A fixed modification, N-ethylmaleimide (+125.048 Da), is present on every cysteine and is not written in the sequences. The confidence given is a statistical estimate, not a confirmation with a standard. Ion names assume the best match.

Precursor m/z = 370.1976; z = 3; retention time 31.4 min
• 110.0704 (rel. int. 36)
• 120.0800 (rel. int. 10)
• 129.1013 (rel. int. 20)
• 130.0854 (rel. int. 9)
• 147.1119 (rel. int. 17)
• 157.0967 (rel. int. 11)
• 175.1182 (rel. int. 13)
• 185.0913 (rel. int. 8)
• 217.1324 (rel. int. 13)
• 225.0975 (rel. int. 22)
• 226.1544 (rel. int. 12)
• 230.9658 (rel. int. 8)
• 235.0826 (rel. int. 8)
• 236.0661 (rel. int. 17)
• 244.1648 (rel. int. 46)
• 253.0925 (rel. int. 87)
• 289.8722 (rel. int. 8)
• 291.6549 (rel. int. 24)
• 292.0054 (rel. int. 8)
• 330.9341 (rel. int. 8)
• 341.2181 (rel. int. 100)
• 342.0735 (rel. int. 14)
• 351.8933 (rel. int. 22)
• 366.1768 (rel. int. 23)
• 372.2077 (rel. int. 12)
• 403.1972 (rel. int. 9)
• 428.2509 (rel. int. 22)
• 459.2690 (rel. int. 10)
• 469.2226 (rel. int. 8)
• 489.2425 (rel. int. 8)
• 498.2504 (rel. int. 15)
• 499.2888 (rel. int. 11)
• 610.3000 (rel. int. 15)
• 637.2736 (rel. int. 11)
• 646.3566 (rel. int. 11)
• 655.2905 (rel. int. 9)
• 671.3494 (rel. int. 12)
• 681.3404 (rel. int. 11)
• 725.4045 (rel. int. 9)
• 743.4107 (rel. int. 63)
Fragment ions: 147.1119 -> y1 +K; 244.1648 -> y2 +P; 341.2181 -> y3 +P; 428.2509 -> y4 +S; 499.2888 -> y5 +A; 646.3566 -> y6 +F; 743.4107 -> y7 +P; 372.2077 -> y7++; 498.2504 -> y9++ +DH; 366.1768 -> b3 +LDH; 610.3000 -> b5 +PF; 681.3404 -> b6 +A; 129.1013 -> y1-H2O; 130.0854 -> y1-NH3; 226.1544 -> y2-H2O; 725.4045 -> y7-H2O; 489.2425 -> y9-H2O++; 157.0967 -> internal-SP-CO; 185.0913 -> internal-SP; 225.0975 -> internal-DH-CO; 253.0925 -> internal-DH; 403.1972 -> internal-PFAS; 110.0704 -> imm. H; 120.0800 -> imm. F
Interpretation: LDHPFASPPK (99%)
Mods: none
Elemental formula: C52H77N13O14
Bond coverage: 8 of 9
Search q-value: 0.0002
Stretches of unproven order: D2-H3

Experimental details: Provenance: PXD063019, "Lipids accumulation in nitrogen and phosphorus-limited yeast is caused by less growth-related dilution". The study covers Yarrowia lipolytica and Rhodotorula toruloides. The digestion used trypsin. The fragments were produced by HCD.